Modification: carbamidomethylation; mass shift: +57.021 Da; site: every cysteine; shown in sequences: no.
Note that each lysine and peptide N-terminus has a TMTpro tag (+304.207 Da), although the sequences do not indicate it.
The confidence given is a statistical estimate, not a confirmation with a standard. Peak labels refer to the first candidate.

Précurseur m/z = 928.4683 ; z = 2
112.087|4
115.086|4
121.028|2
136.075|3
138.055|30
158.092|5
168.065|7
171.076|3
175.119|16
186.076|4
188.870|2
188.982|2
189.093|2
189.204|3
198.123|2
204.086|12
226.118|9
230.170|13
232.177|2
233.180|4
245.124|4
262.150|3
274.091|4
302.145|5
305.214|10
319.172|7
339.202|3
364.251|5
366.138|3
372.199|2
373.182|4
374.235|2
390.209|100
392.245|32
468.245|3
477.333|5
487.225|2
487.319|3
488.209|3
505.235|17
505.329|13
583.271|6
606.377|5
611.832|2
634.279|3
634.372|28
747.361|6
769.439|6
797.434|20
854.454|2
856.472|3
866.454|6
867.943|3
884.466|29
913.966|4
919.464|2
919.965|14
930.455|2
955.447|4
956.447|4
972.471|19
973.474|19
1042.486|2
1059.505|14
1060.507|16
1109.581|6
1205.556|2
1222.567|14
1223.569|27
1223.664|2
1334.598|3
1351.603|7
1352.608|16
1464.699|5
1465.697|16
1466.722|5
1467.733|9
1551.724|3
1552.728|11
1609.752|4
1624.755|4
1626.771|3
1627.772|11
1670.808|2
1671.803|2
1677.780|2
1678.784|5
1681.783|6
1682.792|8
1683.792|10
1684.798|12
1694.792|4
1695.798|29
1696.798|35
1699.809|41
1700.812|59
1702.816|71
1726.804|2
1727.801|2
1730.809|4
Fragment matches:
- imm R-NH3, 112.087
- imm Y, 136.075
- y1-NH3+, 158.092
- y1+, 175.119
- internal PQ-CO, 198.123
- internal PQ, 226.118
- y2-NH3+, 245.124
- y2+, 262.150
- y3-NH3+, 302.145
- intact tag, 305.214
- y3+, 319.172
- internal PQL, 339.202
- a1+, 364.251
- y4-H2O+, 372.199
- y4-NH3+, 373.182
- y4+, 390.209
- b1+, 392.245
- internal PQLE, 468.245
- a2+, 477.333
- y5-H2O+, 487.225
- b2-H2O+, 487.319
- y5-NH3+, 488.209
- y5+, 505.235
- b2+, 505.329
- internal PQLED, 583.271
- a3+, 606.377
- y6+, 634.279
- b3+, 634.372
- y7+, 747.361
- a4+, 769.439
- b4+, 797.434
- a5+, 856.472
- b5-H2O+, 866.454
- b5+, 884.466
- precursor-H2O++, 919.464
- y9-NH3+, 955.447
- y9-NH3+ isotope, 956.447
- y9+, 972.471
- y9+ isotope, 973.474
- y10-NH3+, 1042.486
- y10+, 1059.505
- y10+ isotope, 1060.507
- b7+, 1109.581
- y11+, 1222.567
- y12+, 1351.603
- y13+, 1464.699
- b10+, 1466.722
Sequence: SIEYSPQLEDAGSR (confidence 99%)
Chemical formula: C73[13C]7H127N19[15N]2O29
Error: -3.4 ppm
Explained intensity: 48%
Backbone bonds with an ion: 12 of 13
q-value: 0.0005
From protein: Basement membrane-specific heparan sulfate proteoglycan core protein (HSPG2, P98160)
Location: 93-106
Organism: Homo sapiens
Neutral mass: 1854.922 Da
Residues whose order the peaks leave open: P6-Q7

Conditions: The sample analysed here came from Homo sapiens. The proteins were cleaved with trypsin. Measured on Orbitrap Exploris 480 (HCD).